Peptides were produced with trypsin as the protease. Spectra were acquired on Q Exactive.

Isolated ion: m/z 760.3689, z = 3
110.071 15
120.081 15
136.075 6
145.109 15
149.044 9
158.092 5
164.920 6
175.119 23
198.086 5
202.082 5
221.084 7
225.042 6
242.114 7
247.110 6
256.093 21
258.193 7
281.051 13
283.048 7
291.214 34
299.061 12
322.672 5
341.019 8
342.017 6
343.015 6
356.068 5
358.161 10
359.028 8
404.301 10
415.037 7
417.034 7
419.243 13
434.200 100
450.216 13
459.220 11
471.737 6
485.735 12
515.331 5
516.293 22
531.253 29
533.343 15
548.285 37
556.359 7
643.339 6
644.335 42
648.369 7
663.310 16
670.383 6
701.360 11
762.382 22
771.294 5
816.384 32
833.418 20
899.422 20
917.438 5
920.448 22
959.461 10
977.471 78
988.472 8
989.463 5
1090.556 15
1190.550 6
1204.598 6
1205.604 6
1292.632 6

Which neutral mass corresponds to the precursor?
2278.085 Da, the result of (m/z minus 1.00728) times 3.

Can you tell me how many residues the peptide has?
21 amino acid residues.

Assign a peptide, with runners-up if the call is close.
[+144.1021]-SSDPLGDTASNLGSAVDELMR
Probability correct: 99%

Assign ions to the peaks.
b3 434.200, y9 977.471, b5 644.335, y4 548.285, b7 816.384, b4 531.253, y1 175.119, y6 762.382, y8 920.448, y7 833.418, b8-H2O 899.422, y5 663.310, whole tag 145.109, y10 1090.556, y3 419.243, b6 701.360, y9-H2O 959.461, int DEL 358.161, b9 988.472, y11 13C 1205.604, y11 1204.598, y1-NH3 158.092, int SN 202.082, b8 917.438

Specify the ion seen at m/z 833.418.
mz=833.418; ion=y7; description=the last 7 residues (AVDELMR), charge 1+

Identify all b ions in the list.
b3, b4, b5, b6, b7, b8 and b9.